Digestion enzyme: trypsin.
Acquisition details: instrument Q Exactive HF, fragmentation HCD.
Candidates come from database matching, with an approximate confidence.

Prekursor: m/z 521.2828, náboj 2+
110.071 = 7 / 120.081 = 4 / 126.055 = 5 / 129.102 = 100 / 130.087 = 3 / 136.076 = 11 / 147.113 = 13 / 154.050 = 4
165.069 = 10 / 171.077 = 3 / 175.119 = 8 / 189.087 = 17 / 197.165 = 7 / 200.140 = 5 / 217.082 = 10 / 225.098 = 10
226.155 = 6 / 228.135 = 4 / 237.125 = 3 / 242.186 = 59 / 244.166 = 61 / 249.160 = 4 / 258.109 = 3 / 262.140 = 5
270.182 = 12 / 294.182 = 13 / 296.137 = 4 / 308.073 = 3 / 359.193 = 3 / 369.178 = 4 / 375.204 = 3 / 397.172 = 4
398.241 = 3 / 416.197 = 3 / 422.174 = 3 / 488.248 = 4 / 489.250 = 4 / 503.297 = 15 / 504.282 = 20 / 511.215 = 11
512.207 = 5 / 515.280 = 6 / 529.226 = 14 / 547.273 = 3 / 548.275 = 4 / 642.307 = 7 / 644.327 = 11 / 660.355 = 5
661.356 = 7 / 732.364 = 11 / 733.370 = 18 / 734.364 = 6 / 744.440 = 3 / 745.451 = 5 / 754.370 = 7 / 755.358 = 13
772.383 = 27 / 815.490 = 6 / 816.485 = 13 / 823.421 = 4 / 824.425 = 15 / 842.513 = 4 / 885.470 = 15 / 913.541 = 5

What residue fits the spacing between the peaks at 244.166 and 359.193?
Taking the difference yields 115.027, in agreement with aspartate (D), residue mass 115.027.

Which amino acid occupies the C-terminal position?
Residue: lysine (K).

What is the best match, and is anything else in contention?
(cam)-VLQEGVDPK - 85%

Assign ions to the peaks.
a1+ (129.10); y1-NH3+ (130.09); y1+ (147.11); y2-H2O+ (226.16); a2+ (242.19); y2+ (244.17); int. QE (258.11); b2+ (270.18); y3+ (359.19); int. GVDP (369.18); b3+ (398.24); y5+ (515.28); y6+ (644.33); y7-H2O+ (754.37); y7-NH3+ (755.36); y7+ (772.38); y8+ (885.47)

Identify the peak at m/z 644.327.
That peak, m/z 644.327, is y6+: the last 6 residues (EGVDPK), charge 1+.

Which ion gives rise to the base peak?
That peak, m/z 129.102, is a1+: the first residue (V), charge 1+, minus CO.